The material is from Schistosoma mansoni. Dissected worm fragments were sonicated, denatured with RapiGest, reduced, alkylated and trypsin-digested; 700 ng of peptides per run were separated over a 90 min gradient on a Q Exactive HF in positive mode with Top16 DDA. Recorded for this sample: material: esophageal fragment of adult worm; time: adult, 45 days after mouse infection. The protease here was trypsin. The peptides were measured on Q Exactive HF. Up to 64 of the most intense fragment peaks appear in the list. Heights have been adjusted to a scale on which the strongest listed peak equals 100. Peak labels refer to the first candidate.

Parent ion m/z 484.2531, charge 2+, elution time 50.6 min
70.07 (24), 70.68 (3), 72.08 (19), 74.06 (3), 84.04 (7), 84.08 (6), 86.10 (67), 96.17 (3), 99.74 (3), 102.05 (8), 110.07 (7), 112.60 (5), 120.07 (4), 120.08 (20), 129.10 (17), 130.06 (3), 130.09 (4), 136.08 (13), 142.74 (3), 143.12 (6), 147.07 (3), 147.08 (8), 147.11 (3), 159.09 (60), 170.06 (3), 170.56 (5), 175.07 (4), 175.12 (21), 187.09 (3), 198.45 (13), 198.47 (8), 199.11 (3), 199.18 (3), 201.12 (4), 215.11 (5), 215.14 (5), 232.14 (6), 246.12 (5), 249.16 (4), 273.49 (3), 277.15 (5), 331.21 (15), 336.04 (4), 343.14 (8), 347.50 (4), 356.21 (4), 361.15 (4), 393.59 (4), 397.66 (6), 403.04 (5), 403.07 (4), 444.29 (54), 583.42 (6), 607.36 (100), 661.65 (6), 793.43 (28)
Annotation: [(72.08, "imm. V"), (86.10, "imm. L/I"), (136.08, "imm. Y"), (147.08, "a2"), (159.09, "imm. W"), (175.07, "b2"), (175.12, "y1"), (215.11, "y2-NH3"), (232.14, "y2"), (249.16, "YL-CO internal"), (277.15, "YL internal"), (331.21, "y3"), (343.14, "b3-H2O"), (361.15, "b3"), (444.29, "y4"), (607.36, "y5"), (793.43, "y6")]
Potential peptides:
- SSWYLVGR - 99%
Modified residues: none
Calculated mass: 966.4923 Da
Precursor mass error: -0.7 ppm
Matched intensity: 65%
Cleavages seen: 6 of 7
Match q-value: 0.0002
Observed mass: 966.492 Da
Residues whose order the peaks leave open: none